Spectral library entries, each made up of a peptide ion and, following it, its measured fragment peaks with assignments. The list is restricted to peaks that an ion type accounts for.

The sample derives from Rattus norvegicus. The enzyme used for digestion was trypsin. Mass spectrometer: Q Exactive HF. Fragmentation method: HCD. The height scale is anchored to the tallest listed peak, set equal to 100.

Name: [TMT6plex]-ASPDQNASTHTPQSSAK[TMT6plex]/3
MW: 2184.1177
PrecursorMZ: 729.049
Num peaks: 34
110.072 26 H immonium
211.119 3 TH-CO internal
226.119 4 PQ internal
230.171 7 whole tag
239.115 8 TH internal
301.208 5 b1
376.276 6 y1
388.239 6 b2
415.237 2 y6-NH3++
423.747 8 y6++
447.314 4 y2
474.270 3 y7++
533.793 4 y8-H2O++
534.344 5 y3
542.799 4 y8++
600.317 10 b4
610.798 10 b10-H2O++
619.805 11 b10++
621.380 13 y4
661.319 4 b11-H2O++
670.326 28 b11++
720.376 2 y12-H2O++
723.045 30 precursor-H2O+++
749.431 4 y5
782.876 2 b13++
842.412 4 b6
846.490 100 y6
913.457 6 b7
947.538 16 y7
982.473 2 b8-H2O
1000.496 7 b8
1083.528 7 b9-H2O
1101.540 16 b9
1238.580 3 b10
Match confidence: high

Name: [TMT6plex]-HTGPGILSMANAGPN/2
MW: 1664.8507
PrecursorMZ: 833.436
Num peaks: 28
110.072 15 H immonium
133.061 7 y1
155.082 18 GP internal
213.087 8 y2-NH3
230.114 100 y2
230.170 17 whole tag
287.135 40 y3
358.172 9 y4
367.230 12 b1
453.275 10 b7++
468.278 8 b2
487.786 21 b8-H2O++
496.789 15 b8++
525.299 8 b3
553.308 14 b9-H2O++
597.829 11 b10++
654.854 10 b11++
690.369 16 b12++
764.467 8 a6
792.457 23 b6
905.541 18 b7
974.568 6 b8-H2O
992.567 7 b8
1123.615 8 b9
1194.656 10 b10
1308.699 13 b11
1379.738 10 b12
1436.763 14 b13
Match confidence: high

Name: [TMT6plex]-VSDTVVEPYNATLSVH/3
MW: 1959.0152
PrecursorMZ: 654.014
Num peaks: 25
102.056 17 E immonium
110.072 13 H immonium
136.076 16 Y immonium
156.077 36 y1
230.170 59 whole tag
255.145 6 y2
329.239 7 b1
342.178 15 y3
375.165 10 PYN internal
446.206 8 PYNA internal
455.263 8 y4
501.256 14 y9++
531.298 21 b3
556.309 13 y5
614.336 14 b4-H2O
627.348 10 y6
632.347 60 b4
703.419 15 a5
713.399 6 b5-H2O
731.416 100 b5
741.393 16 y7
830.480 32 b6
904.457 9 y8
959.530 28 b7
1001.503 20 y9
Match confidence: high